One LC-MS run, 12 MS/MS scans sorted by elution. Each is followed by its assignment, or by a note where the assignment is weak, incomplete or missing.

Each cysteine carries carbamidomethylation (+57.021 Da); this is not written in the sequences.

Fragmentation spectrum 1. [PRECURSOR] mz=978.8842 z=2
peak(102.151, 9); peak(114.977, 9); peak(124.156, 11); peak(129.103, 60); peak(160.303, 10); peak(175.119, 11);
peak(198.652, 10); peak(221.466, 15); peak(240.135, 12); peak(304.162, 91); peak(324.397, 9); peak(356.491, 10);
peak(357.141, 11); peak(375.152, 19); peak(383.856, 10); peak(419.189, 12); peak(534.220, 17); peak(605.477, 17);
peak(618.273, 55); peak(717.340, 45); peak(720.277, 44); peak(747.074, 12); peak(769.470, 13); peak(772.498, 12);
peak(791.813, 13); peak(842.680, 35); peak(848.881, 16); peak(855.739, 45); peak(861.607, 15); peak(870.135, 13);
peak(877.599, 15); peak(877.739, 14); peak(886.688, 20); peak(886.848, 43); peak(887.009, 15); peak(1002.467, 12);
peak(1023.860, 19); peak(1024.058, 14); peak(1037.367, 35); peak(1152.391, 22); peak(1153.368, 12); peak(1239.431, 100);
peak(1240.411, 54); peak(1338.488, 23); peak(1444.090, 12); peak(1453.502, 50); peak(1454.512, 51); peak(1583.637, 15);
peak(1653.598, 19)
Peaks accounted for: 175.119: y1; 304.162: y2; 419.189: y3; 534.220: y4; 720.277: y6; 1037.367: y9; 1152.391: y10; 1239.431: y11; 1338.488: y12; 1453.502: y13; 375.152: b4; 618.273: b6; 717.340: b7; 357.141: b4-18; 1454.512: y13 13C
Sequences that fit:
1. SASEKDVSDSDDADDDER isolated at M+1 (prob. 99%)
Elemental formula: C73H114N22O41
Share of listed intensity explained: 49%
Bond coverage: 11 of 17
Neutral mass: 1955.754 Da (M+1 peak)
Order taken from the database: S1-E4, S10-D12, A13-D14

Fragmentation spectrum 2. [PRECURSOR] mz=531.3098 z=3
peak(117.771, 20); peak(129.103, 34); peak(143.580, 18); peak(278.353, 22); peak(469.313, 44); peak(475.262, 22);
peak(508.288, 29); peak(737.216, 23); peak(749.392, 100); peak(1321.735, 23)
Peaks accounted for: 469.313: y4; 508.288: b5; 749.392: b8; 475.262: b10^2; 129.103: y1-18
Sequences that fit:
1. KPNPAPSGVTATPPKK isolated at M+2 (prob. 90%)
Elemental formula: C71H120N20O21
Share of listed intensity explained: 68%
Bond coverage: 4 of 15
Neutral mass: 1590.908 Da (M+2 peak)
Order taken from the database: K1-A5, P6-G8, V9-T10, A11-T12, P13-K16

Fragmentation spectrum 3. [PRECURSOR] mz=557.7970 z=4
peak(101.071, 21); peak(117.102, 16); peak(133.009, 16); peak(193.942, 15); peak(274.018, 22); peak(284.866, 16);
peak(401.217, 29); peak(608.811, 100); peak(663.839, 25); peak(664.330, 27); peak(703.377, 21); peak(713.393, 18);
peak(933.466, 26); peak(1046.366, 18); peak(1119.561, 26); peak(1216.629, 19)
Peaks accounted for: 401.217: y3; 703.377: y6; 933.466: y8; 1119.561: y10; 1216.629: y11; 608.811: y11^2; 713.393: b7; 663.839: y12-18^2; 664.330: y12-17^2; 101.071: imm(Q)
Sequences that fit:
1. KSLAANQAVQPSVTESSKPER isolated at M+1 (prob. 35%)
2. KSLAANQAVQ[+0.9840]PSVTESSKPER (prob. 30%)
3. KSLAAN[+0.9840]QAVQPSVTESSKPER (prob. 15%)
4. another sequence or form (prob. 20%)
Neutral mass: 2227.159 Da (M+1 peak)

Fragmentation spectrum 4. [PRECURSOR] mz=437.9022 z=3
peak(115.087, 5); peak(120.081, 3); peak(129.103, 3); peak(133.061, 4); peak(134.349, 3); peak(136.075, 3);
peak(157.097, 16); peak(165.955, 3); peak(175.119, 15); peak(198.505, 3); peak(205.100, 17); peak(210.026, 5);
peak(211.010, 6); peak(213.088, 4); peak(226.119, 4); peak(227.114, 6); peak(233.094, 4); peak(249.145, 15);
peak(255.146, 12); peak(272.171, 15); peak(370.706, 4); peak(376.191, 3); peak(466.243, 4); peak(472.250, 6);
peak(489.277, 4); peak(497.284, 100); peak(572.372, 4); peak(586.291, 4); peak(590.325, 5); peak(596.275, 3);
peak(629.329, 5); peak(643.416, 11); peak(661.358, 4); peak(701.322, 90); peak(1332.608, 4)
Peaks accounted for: 175.119: y1; 272.171: y2; 497.284: y4; 249.145: y4^2; 472.250: b4; 586.291: b5; 701.322: b6; 255.146: y2-17; 227.114: b2-17; 226.119: int. PQ
Sequences that fit:
1. SRLDNDIPQPR isolated at M+1 (prob. 99%)
Elemental formula: C54H91N19O19
Share of listed intensity explained: 68%
Bond coverage: 6 of 10
Neutral mass: 1310.685 Da (M+1 peak)
Order taken from the database: S1-D4, P8-Q9

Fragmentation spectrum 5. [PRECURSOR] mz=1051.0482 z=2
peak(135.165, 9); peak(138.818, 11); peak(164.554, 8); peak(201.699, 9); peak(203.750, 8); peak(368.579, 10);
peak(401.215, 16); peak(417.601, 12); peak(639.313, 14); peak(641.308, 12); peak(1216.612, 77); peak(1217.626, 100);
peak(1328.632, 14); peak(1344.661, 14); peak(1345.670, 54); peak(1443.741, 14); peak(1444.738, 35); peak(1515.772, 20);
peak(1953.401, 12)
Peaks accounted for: 401.215: y3; 1216.612: y11; 1344.661: y12; 1443.741: y13; 639.313: b7-17; 1217.626: y11 13C; 1345.670: y12 13C; 1444.738: y13 13C
Sequences that fit:
1. SLAANQAVQPSVTESSKPER isolated at M+2 (prob. 55%)
2. another sequence or form (prob. 45%)
Neutral mass: 2100.082 Da (M+2 peak)

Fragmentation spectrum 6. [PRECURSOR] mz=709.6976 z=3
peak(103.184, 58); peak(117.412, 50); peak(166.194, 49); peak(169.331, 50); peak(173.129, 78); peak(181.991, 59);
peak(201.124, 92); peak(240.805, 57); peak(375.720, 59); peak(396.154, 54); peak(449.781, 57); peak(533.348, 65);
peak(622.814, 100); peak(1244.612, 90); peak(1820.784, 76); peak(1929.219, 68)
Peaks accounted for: no assignments
Sequences that fit: none found
Neutral mass: 2126.071 Da

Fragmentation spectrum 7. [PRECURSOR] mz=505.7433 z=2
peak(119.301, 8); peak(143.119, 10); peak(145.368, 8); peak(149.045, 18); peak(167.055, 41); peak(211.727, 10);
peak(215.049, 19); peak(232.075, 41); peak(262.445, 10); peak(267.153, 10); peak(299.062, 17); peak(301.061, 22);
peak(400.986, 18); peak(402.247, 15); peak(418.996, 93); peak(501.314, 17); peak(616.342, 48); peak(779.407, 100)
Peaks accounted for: 402.247: y3; 501.314: y4; 616.342: y5; 779.407: y6; 232.075: b2
Sequences that fit:
1. ACYDVINR (prob. 99%)
Elemental formula: C42H67N13O14S
Precursor mass error: +6.9 ppm
Share of listed intensity explained: 44%
Bond coverage: 4 of 7
Neutral mass: 1009.472 Da
Order taken from the database: A1-C2, I6-R8

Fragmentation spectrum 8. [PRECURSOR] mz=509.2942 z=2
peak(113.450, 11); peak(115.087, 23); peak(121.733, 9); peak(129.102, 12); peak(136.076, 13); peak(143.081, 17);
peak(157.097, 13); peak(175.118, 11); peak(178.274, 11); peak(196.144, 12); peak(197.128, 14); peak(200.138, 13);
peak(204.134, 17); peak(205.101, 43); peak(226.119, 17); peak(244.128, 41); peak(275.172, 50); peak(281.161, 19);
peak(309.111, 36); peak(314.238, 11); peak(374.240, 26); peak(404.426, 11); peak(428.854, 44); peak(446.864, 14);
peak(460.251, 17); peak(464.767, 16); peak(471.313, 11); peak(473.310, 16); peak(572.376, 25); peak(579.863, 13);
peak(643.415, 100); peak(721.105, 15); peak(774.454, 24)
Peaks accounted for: 204.134: y2; 275.172: y3; 374.240: y4; 473.310: y5; 572.376: y6; 643.415: y7; 774.454: y8; 143.081: b2; 244.128: b3; 129.102: y1-18; 464.767: y10-18^2; 226.119: b3-18; 115.087: a2
Sequences that fit:
1. AATMAVVVAGK (prob. 99%)
Elemental formula: C44H80N12O13S
Precursor mass error: +4.9 ppm
Share of listed intensity explained: 53%
Bond coverage: 8 of 10
Neutral mass: 1016.574 Da
Order taken from the database: G10-K11

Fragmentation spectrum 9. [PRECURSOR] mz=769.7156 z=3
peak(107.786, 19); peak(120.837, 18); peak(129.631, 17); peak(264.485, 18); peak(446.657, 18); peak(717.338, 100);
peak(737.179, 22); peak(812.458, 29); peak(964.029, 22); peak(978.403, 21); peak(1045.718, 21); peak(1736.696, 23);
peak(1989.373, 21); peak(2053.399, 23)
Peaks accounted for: 717.338: y6; 812.458: b8
Sequences that fit:
1. KVSNGLNVVYDEAAEPEESQK isolated at M+1 (prob. 60%)
2. another sequence or form (prob. 40%)
Neutral mass: 2306.125 Da (M+1 peak)

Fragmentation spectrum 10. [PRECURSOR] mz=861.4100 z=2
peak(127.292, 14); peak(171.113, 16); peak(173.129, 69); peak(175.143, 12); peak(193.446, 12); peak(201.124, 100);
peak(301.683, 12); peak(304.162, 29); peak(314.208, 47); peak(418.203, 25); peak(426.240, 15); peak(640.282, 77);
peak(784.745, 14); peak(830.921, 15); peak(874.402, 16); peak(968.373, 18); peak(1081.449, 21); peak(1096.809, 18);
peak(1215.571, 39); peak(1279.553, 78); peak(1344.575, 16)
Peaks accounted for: 304.162: y2; 418.203: y3; 968.373: y8; 1081.449: y9; 1279.553: y11; 640.282: y11^2; 201.124: b2; 314.208: b3; 173.129: a2
Sequences that fit:
1. SLLEPTLNSSM[+15.9949]N[+0.9840]NER (prob. 65%)
2. SLLEPTLNSSM[+15.9949]NN[+0.9840]ER (prob. 25%)
3. SLLEPTLN[+0.9840]SSM[+15.9949]NNER (prob. 10%)
Neutral mass: 1720.805 Da

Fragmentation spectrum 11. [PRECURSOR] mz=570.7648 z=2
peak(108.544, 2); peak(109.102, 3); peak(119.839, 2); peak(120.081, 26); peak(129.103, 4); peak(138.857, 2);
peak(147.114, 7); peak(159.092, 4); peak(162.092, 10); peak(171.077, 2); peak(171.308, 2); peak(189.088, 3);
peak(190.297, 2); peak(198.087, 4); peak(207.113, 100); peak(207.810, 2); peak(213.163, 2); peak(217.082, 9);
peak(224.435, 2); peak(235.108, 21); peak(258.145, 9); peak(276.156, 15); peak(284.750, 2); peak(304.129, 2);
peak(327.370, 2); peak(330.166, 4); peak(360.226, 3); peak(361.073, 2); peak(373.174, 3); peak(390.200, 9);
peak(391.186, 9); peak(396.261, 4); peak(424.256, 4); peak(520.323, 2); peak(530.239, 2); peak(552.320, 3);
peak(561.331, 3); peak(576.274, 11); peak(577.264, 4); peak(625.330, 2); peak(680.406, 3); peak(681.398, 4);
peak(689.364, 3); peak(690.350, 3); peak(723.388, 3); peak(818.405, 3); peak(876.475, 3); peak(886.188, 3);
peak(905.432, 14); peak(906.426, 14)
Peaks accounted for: 147.114: y1; 276.156: y2; 391.186: y3; 577.264: y4; 690.350: y5; 906.426: y7; 235.108: b2; 129.103: y1-18; 258.145: y2-18; 373.174: y3-18; 304.129: b3-18; 207.113: a2; 189.088: int. SE-28; 217.082: int. SE; 330.166: int. SEI; 120.081: imm(F); 159.092: imm(W)
Sequences that fit:
1. SFSEIWN[+0.9840]EK (prob. 90%)
Elemental formula: C52H73N11O18
Precursor mass error: +1.4 ppm
Share of listed intensity explained: 66%
Bond coverage: 6 of 8
Neutral mass: 1139.515 Da
Order taken from the database: S1-F2, S3-E4

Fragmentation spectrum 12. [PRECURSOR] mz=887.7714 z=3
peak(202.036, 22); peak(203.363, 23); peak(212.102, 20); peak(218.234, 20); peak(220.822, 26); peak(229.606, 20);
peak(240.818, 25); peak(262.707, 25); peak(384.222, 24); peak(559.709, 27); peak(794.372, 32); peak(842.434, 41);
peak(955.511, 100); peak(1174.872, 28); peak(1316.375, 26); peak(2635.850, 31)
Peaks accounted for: 794.372: y7; 842.434: b8; 955.511: b9
Sequences that fit:
1. RLSIGADEIPNLTENNESEITGCK isolated at M+1 (prob. 60%)
2. another sequence or form (prob. 40%)
Neutral mass: 2660.292 Da (M+1 peak)

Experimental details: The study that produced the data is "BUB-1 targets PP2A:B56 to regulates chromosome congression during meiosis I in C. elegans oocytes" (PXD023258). Sampled organism(s): Caenorhabditis elegans. The study asks how PP2A:B56 is recruited to meiotic chromosomes in C. elegans oocytes and whether BUB-1 is phosphorylated within its LxxIxE motif. Endogenous GFP-tagged BUB-1 was immunoprecipitated from embryo extracts, gel bands were digested and phosphopeptides were enriched and analysed by LC-MS/MS to map phosphosites. Sample conditions: material: embryo extract; genotype: endogenous GFP-tagged BUB-1; treatment: GFP nanobody pull-down. Enzyme used for proteolysis: trypsin. MS instrument: Q Exactive Plus.